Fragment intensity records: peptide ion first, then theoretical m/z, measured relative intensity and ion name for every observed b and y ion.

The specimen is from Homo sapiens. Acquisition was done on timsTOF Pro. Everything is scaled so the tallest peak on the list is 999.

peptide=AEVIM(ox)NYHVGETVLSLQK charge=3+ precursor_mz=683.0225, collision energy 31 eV
- (300.155,420) b3
- (344.224,476) y6^2
- (388.255,108) y3
- (394.747,324) y7^2
- (413.239,420) b4
- (475.287,196) y4
- (560.275,264) b5
- (588.372,336) y5
- (687.375,416) y12^2
- (687.440,296) y6
- (730.348,823) b13^2
- (744.396,496) y13^2
- (788.488,192) y7
- (817.914,999) y14^2
- (830.406,248) b15^2
- (837.381,164) b7
- (874.456,859) y15^2
- (917.530,120) y8
- (923.990,424) y16^2
- (974.552,284) y9
- (988.512,40) y17^2

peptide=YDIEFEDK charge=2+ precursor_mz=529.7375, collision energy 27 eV
- (279.098,668) b2
- (391.182,802) y3
- (538.251,999) y4
- (667.293,894) y5
- (668.293,676) b5
- (780.377,999) y6
- (895.404,549) y7

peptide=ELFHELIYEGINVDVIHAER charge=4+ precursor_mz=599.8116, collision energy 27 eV
- (512.258,497) y4
- (526.778,867) y9^2
- (527.261,395) b4
- (583.320,419) y10^2
- (587.793,560) b9^2
- (611.831,448) y11^2
- (625.342,273) y5
- (656.304,999) b5
- (676.352,497) y12^2
- (724.410,580) y6
- (757.884,258) y13^2
- (769.388,292) b6
- (814.426,156) y14^2
- (839.437,507) y7
- (882.472,214) b7
- (1045.535,292) b8
- (1052.548,239) y9
- (1222.654,297) y11

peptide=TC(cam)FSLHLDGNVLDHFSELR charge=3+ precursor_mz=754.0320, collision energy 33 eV
- (288.203,257) y2
- (409.154,386) b3
- (452.220,760) y7^2
- (504.278,343) y4
- (508.762,852) y8^2
- (573.256,368) b10^2
- (609.270,398) b5
- (643.828,643) y11^2
- (651.346,502) y5
- (679.332,380) b12^2
- (736.846,754) b13^2
- (746.329,294) b6
- (757.884,680) y13^2
- (788.405,441) y6
- (826.413,999) y14^2
- (882.955,680) y15^2
- (903.432,374) y7
- (926.471,300) y16^2
- (974.440,61) b8
- (986.947,521) b17^2
- (1000.005,472) y17^2
- (1145.504,619) b10
- (1229.627,607) y10
- (1357.657,374) b12

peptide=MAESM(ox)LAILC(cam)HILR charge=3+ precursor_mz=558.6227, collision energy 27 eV
- (401.287,893) y3
- (419.159,318) b4
- (462.776,999) y7^2
- (538.346,628) y4
- (698.377,318) y5
- (811.461,643) y6
- (924.545,666) y7
- (995.582,666) y8
- (1108.666,356) y9

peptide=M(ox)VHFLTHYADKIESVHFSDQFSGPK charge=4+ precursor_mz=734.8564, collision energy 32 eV
- (384.170,579) b3
- (531.238,771) b4
- (535.287,500) y5
- (575.270,920) y10^2
- (732.841,999) y13^2
- (745.370,622) b6
- (789.383,473) y14^2
- (853.431,579) y15^2
- (865.405,473) y8
- (894.443,815) b15^2
- (910.944,754) y16^2
- (946.463,815) y17^2
- (1012.473,359) y9
- (1149.532,184) y10

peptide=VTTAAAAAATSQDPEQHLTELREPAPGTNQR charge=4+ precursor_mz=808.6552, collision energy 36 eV
- (515.282,673) b6
- (586.320,989) b7
- (684.355,692) y12^2
- (829.441,890) b10
- (840.432,495) y8
- (923.980,841) y16^2
- (1037.027,999) y18^2
- (1044.532,930) b12
- (1158.570,742) y20^2
- (1252.610,989) y22^2

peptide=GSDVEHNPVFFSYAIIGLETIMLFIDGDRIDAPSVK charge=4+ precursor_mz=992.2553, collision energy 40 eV
- (541.749,471) b10^2
- (625.258,149) b6
- (658.799,413) b12^2
- (739.301,299) b7
- (740.331,494) b13^2
- (773.417,678) y14^2
- (775.849,999) b14^2
- (832.391,833) b15^2
- (888.933,276) b16^2
- (895.479,545) y16^2
- (935.422,126) b9
- (946.003,505) y17^2
- (1010.525,379) y18^2
- (1067.067,299) y19^2
- (1095.577,327) y20^2
- (1152.119,666) y21^2
- (1208.661,436) y22^2
- (1285.675,212) y12

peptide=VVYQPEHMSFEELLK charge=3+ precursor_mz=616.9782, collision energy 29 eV
- (362.207,726) b3
- (373.281,357) y3
- (490.266,238) b4
- (502.324,339) y4
- (567.287,352) y9^2
- (609.784,528) b10^2
- (631.366,299) y5
- (680.334,427) y11^2
- (778.435,207) y6
- (825.895,999) y13^2
- (865.467,251) y7
- (875.429,444) y14^2
- (996.507,238) y8
- (1133.566,211) y9
- (1262.609,255) y10

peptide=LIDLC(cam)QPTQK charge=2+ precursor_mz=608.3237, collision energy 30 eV
- (227.175,999) b2
- (342.202,871) b3
- (455.286,526) b4
- (473.272,758) y4
- (601.330,472) y5
- (743.376,497) b6
- (761.361,600) y6
- (874.445,256) y7
- (989.472,689) y8
- (1102.556,369) y9

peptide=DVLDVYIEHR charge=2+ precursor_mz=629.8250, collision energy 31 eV
- (312.178,659) y2
- (328.187,183) b3
- (441.220,169) y3
- (443.214,216) b4
- (542.282,107) b5
- (554.305,799) y4
- (705.345,117) b6
- (717.368,999) y5
- (816.436,251) y6
- (818.429,183) b7
- (931.463,521) y7
- (1044.547,111) y8

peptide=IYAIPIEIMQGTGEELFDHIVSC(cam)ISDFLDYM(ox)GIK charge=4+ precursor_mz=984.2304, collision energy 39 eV
- (277.155,842) b2
- (348.192,999) b3
- (461.276,759) b4
- (742.344,545) y6
- (855.428,347) y7
- (957.460,743) y16^2
- (1002.496,347) y8
- (1117.523,272) y9